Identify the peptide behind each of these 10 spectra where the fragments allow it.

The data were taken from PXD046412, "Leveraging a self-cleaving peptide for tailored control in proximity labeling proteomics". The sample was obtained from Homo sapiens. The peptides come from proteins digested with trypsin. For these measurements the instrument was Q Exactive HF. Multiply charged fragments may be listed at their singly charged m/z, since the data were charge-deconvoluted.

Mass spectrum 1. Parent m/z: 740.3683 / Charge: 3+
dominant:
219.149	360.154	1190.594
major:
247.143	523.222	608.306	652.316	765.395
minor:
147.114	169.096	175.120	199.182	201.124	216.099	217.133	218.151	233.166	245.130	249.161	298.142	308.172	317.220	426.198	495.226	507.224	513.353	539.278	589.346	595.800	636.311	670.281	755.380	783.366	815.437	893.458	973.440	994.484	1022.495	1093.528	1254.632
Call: FVFPFDYLPAEQLC[Cysteinyl]IVAK
ID confidence: highly likely
Next best: none
Precursor mass error: -0.5 ppm; Intensity explained: 70%
Interpreted peaks: a2 (219.149) | internal PFD (360.154) | y10 (1190.594) | b2 (247.143) | internal PFDY (523.222) | y5 (652.316) | y6 (765.395) | internal FP-CO (217.133) | internal PA (169.096) | y1 (147.114) | y8 (1022.495) | internal FP (245.130) | y3 (317.220) | internal PAE (298.142) | y10^2+ (595.800) | y2 (218.151) | y7 (893.458) | internal FPFD (507.224) | y9 (1093.528) | internal PAEQ (426.198) | y2-NH3 (201.124)

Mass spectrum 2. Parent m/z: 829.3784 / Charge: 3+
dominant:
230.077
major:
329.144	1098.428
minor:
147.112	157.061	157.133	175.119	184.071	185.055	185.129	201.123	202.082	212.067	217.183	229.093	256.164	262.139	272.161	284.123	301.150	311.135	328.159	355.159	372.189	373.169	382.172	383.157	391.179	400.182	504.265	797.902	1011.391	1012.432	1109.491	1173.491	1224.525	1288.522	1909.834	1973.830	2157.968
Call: NN[Deamidated]VAIAVTYNHDGSYSM[Oxidation]QIEDK
ID confidence: about even
Next best: N[Deamidated]NVAIAVTYNHDGSYSM[Oxidation]QIEDK (less likely)
The peaks do not settle the modification site.
Interpreted peaks under the best match: b2 (230.077) | b3 (329.144) | b4 (400.182) | y2 (262.139) | y3 (391.179) | y3-H2O (373.169) | b2-H2O (212.067) | internal AI (185.129) | a3 (301.150) | y1 (147.112) | a4 (372.189) | internal AIA (256.164) | internal VT (201.123) | y11-CH4SO (1224.525) | y17 (1973.830) | y11 (1288.522) | y4 (504.265) | internal AVT (272.161) | y8-NH3 (1012.432) | b3-H2O (311.135) | y19 (2157.968) | b4-NH3 (383.157) | b4-H2O (382.172) | a2 (202.082) | internal AI-CO (157.133)

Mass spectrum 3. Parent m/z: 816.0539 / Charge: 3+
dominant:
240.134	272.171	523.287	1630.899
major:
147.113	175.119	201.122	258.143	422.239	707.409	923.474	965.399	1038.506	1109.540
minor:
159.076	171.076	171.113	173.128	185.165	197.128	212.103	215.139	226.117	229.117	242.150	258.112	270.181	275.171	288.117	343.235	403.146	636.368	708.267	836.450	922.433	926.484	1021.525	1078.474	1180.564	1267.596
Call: GSLLGC[Cysteinyl]SIDITSAADSEAITFQK
ID confidence: more likely than not
Next best: none
Interpreted peaks: y4 (523.287) | b3-H2O (240.134) | b3 (258.143) | y10 (1109.540) | b9 (965.399) | y9 (1038.506) | y8 (923.474) | internal SL (201.122) | y3 (422.239) | y6 (707.409) | y1 (147.113) | y5 (636.368) | y2 (275.171) | internal LG (171.113) | internal SA (159.076) | internal SL-CO (173.128) | internal SEA (288.117) | y12 (1267.596) | internal ADSE (403.146) | internal IT (215.139) | internal ID (229.117) | y7 (836.450) | y11 (1180.564) | internal IT-H2O (197.128) | b10 (1078.474)

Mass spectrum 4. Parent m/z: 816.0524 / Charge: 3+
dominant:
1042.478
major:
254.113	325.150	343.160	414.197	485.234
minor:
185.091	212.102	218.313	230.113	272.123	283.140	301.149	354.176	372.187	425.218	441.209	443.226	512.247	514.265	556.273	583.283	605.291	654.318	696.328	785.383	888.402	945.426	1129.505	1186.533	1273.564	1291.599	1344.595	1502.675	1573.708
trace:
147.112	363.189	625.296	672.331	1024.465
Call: GLNSSYDQQEYIGRSVHYW[Oxidation]K
ID confidence: about even
Next best: none
Interpreted peaks: y19-NH3^2+ (1186.533) | b4 (372.187) | b4-H2O (354.176) | y3 (512.247) | b5-H2O (441.209) | y10-NH3^2+ (654.318) | y18-H2O^2+ (1129.505) | y1 (147.112)

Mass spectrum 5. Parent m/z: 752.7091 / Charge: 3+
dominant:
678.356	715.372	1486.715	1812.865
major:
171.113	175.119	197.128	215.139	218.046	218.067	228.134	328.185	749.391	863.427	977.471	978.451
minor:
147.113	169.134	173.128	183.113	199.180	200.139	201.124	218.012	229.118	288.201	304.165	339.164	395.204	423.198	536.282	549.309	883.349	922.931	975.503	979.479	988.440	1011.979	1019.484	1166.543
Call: GLLGEVHPSEM[Oxidation]INNAENLFR
ID confidence: highly likely
Next best: none
Precursor mass error: +2.2 ppm; Intensity explained: 38%
Interpreted peaks: y5 (678.356) | y13-CH4SO (1486.715) | y1 (175.119) | b2 (171.113) | y6 (749.391) | y8 (977.471) | y7 (863.427) | y17-NH3^2+ (978.451) | internal GEVH (423.198) | b11 (1166.543) | y4 (549.309)

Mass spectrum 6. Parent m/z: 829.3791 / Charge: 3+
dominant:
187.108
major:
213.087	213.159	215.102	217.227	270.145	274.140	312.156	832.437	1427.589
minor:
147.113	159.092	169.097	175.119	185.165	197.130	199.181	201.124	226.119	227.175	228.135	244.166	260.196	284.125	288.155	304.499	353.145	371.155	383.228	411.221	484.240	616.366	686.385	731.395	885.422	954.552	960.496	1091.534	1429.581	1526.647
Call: DVSSLFPDVVNC[Cysteinyl]MQTDNLELK
ID confidence: about even
Next best: none
Interpreted peaks: a2 (187.108) | b2 (215.102) | internal PD (213.087) | internal PDV (312.156) | a3 (274.140) | y11 (1427.589) | internal SSL-H2O (270.145) | y7 (832.437) | b4-H2O (371.155) | internal SL (201.124) | y1 (147.113) | y9 (1091.534) | y2 (260.196) | internal PDVV (411.221) | internal NL (228.135) | y8 (960.496) | y6 (731.395) | y5 (616.366) | internal SSL (288.155) | b3-H2O (284.125) | b5-H2O (484.240) | b13 (1526.647)

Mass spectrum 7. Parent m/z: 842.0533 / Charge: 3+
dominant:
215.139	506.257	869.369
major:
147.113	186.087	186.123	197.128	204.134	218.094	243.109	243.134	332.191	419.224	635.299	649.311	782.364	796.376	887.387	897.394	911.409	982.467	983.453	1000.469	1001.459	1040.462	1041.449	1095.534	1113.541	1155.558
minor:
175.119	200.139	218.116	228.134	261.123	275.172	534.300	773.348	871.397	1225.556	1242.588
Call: EIETYHNLLEGGQE[Methyl]DFESSGAGK
ID confidence: about even
Next best: EIETYHNLLEGGQED[Methyl]FESSGAGK (less likely); EIETYHNLLEGGQEDFE[Methyl]SSGAGK (less likely)
The peaks do not settle the modification site.
Interpreted peaks under the best match: y6 (506.257) | a2 (215.139) | b7-H2O (869.369) | y5 (419.224) | y9 (897.394) | y10 (1040.462) | y8 (782.364) | b8-H2O (982.467) | b8 (1000.469) | y2-H2O (186.123) | b9-H2O (1095.534) | y2 (204.134) | b9 (1113.541) | b7 (887.387) | y4 (332.191) | b8-NH3 (983.453) | internal GQ (186.087) | y1 (147.113) | b2 (243.134) | internal GGQ (243.109) | y7 (635.299) | internal NL (228.134) | b10 (1242.588) | b6 (773.348) | internal NL-CO (200.139) | y3 (275.172)

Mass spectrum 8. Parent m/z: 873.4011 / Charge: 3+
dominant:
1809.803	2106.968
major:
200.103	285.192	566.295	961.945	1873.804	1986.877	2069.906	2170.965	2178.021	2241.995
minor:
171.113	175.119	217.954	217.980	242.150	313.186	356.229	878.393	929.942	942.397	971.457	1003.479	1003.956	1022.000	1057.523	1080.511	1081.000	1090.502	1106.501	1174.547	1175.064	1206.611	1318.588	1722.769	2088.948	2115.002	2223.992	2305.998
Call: AAGLATMISTM[Dioxidation]RPDIDNM[Oxidation]DEYVR
ID confidence: less likely
Next best: AAGLATM[Oxidation]ISTMRPDIDNM[Dioxidation]DEYVR (less likely)
The peaks do not settle the modification site.
Interpreted peaks under the best match: b3 (200.103) | y18-CH4SO (2170.965) | y19-CH4SO (2241.995) | a4 (285.192) | y4 (566.295) | y19 (2305.998) | y1 (175.119) | b4 (313.186) | y7 (942.397) | y7-CH4SO (878.393) | b11 (1080.511) | y11-CH4SO (1318.588)

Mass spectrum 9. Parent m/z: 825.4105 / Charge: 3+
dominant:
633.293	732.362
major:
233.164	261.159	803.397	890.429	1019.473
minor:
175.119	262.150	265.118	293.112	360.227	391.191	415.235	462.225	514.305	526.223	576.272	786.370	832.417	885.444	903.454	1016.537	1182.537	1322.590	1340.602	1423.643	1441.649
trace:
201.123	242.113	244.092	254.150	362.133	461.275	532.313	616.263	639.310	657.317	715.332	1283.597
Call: EDPMGWQSLLAQTVANRNSEAR at M+1
ID confidence: about even
Next best: none
Interpreted peaks: y6 (732.362) | y5 (576.272) | y4 (462.225) | y1 (175.119) | y9 (1016.537)

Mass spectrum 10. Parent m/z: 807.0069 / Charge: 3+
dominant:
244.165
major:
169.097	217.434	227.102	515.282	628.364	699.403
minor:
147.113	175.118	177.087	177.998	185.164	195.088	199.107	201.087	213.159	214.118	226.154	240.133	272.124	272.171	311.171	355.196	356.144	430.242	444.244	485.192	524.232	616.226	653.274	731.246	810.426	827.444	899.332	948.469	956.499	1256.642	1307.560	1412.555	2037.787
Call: AAAPAPEEEMDEC[Cysteinyl]EQALAAEPK
ID confidence: highly likely
Next best: none
Precursor mass error: -1.5 ppm; Intensity explained: 71%
Interpreted peaks: y2 (244.165) | internal AP (169.097) | y5 (515.282) | y6 (628.364) | y7 (699.403) | internal PE (227.102) | y17 (2037.787) | y4 (444.244) | y3-H2O (355.196) | b3 (214.118) | internal PEE (356.144) | internal PE-CO (199.107) | y9 (956.499) | b4 (311.171) | y2-H2O (226.154) | internal AAP (240.133) | internal PAPEEE (653.274) | y1 (147.113) | internal PAPEE (524.232) | internal AAE (272.124) | y11 (1307.560) | internal AE (201.087) | internal PEEEM (616.226) | y8-NH3 (810.426)